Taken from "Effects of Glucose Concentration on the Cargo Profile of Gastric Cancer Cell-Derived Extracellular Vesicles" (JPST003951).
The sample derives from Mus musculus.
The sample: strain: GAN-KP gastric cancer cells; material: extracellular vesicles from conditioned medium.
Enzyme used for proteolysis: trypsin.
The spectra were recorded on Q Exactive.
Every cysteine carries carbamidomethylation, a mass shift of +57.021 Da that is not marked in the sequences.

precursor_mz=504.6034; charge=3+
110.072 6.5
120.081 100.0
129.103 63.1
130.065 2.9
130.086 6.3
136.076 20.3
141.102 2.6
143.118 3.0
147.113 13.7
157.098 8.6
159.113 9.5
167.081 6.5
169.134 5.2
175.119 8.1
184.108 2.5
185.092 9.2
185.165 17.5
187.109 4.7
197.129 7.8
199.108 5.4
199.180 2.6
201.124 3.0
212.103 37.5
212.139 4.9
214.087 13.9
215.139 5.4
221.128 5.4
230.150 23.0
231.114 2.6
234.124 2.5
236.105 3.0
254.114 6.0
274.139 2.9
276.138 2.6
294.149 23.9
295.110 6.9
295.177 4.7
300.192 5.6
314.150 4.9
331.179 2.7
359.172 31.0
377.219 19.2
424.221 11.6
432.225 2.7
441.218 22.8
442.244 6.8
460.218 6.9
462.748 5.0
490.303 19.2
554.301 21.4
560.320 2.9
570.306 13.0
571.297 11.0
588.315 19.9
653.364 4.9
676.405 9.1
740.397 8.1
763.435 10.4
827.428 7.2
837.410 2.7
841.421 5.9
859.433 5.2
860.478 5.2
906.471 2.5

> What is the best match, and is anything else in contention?
KTPNFPSSVLFM[Oxidation]K
Est. probability: 99%

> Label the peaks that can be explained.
{"F immonium": 120.081, "y1-H2O": 129.103, "y1-NH3": 130.086, "y1": 147.113, "internal PS-CO": 157.098, "internal SV-CO": 159.113, "internal PS-H2O": 167.081, "internal PN-CO": 184.108, "internal PS": 185.092, "internal SV": 187.109, "internal TP": 199.108, "internal PN": 212.103, "b2-H2O": 212.139, "b4²⁺": 221.128, "b2": 230.150, "internal SSV": 274.139, "y2-H2O": 276.138, "y2": 294.149, "internal FM[Oxidation]": 295.110, "internal SVL": 300.192, "internal PNF": 359.172, "y3-CH4SO": 377.219, "b4-NH3": 424.221, "y3": 441.218, "internal TPNF": 460.218, "y8²⁺": 462.748, "y4-CH4SO": 490.303, "y4": 554.301, "a5": 560.320, "b5-H2O": 570.306, "b5": 588.315, "y5": 653.364, "y6-CH4SO": 676.405, "y6": 740.397, "y7-CH4SO": 763.435, "y7": 827.428, "b8-H2O": 841.421, "b8": 859.433, "y8-H2O": 906.471}